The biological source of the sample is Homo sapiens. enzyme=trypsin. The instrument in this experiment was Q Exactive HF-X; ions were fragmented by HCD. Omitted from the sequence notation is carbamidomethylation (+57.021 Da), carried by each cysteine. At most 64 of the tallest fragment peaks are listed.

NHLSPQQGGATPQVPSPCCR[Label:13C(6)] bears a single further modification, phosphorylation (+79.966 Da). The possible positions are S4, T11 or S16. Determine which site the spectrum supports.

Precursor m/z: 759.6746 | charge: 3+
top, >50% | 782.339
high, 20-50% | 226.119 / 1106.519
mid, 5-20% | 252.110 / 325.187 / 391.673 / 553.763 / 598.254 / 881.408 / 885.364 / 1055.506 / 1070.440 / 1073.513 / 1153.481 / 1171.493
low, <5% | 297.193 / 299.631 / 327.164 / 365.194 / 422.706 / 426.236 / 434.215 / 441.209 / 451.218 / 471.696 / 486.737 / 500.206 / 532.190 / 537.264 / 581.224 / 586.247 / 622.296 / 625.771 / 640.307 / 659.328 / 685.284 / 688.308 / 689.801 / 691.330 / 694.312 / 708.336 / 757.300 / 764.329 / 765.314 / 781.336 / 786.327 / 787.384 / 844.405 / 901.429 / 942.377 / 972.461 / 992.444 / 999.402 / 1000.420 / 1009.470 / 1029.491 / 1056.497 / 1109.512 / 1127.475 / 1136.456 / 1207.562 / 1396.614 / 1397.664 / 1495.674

The modification resides on S4; written in full, NHLS[Phospho]PQQGGATPQVPSPCCR[Label:13C(6)]. ion(s): b6 at 757.300, b7 at 885.364 and b10 at 1070.440 | fits: S4 | does not fit: T11. y6 at 782.339, y7 at 881.408 and y9 at 1106.519 can be matched with the modification on S4, but not with it on S16.

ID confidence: high, 99%
Explained peaks: 598.254 (y4), 299.631 (y4++), 685.284 (y5), 782.339 (y6), 391.673 (y6++), 881.408 (y7), 441.209 (y7++), 1009.470 (y8), 1106.519 (y9), 553.763 (y9++), 1207.562 (y10), 252.110 (b2), 365.194 (b3), 532.190 (b4), 757.300 (b6), 885.364 (b7), 942.377 (b8), 471.696 (b8++), 999.402 (b9), 500.206 (b9++), 1070.440 (b10), 1171.493 (b11), 586.247 (b11++), 1396.614 (b13), 1495.674 (b14), 581.224 (y4-NH3), 764.329 (y6-H2O), 765.314 (y6-NH3), 992.444 (y8-NH3), 688.308 (y13-NH3++), 434.215 (b4-H3PO4), 659.328 (b6-H3PO4), 787.384 (b7-H3PO4), 844.405 (b8-H3PO4), 422.706 (b8-H3PO4++), 901.429 (b9-H3PO4), 451.218 (b9-H3PO4++), 972.461 (b10-H3PO4), 486.737 (b10-H3PO4++), 1073.513 (b11-H3PO4), 1153.481 (b11-H2O), 537.264 (b11-H3PO4++), 625.771 (b12-H2O++), 689.801 (b13-H2O++), 226.119 (PQ internal), 325.187 (PQV internal), 327.164 (TPQ internal), 426.236 (TPQV internal)